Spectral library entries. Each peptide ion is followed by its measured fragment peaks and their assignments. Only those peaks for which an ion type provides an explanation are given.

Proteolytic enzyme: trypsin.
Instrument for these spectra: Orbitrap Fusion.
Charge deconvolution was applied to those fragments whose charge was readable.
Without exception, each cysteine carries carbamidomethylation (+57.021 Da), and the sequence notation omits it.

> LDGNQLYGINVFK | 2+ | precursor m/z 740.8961
(101.071 182) imm Q
(120.081 712) imm F
(129.102 414) y1-H2O
(130.086 229) y1-NH3
(136.075 749) imm Y
(147.113 403) y1
(201.123 222) a2
(229.118 181) b2
(285.155 132) int. GIN
(286.136 157) b3
(294.181 474) y2
(400.183 212) b4
(507.292 293) y4
(511.214 166) b5-NH3
(528.237 163) b5
(677.392 593) y6
(840.461 999) y7
(953.542 190) y8
Match confidence: 99%

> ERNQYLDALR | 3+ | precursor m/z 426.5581
(102.055 123) a1
(136.076 999) imm Y
(175.119 610) y1
(288.200 106) y2
(359.242 119) y3
(474.265 417) y4
(528.251 167) b4
(587.351 176) y5
Match confidence: 99%

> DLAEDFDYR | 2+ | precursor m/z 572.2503
(102.055 99) imm E
(120.081 288) imm F
(136.076 238) imm Y
(175.120 187) y1
(201.123 999) a2
(229.119 299) b2
(300.156 281) b3
(338.182 453) y2
(600.275 105) y4
(715.302 70) y5
(915.381 194) y7
Match confidence: 99%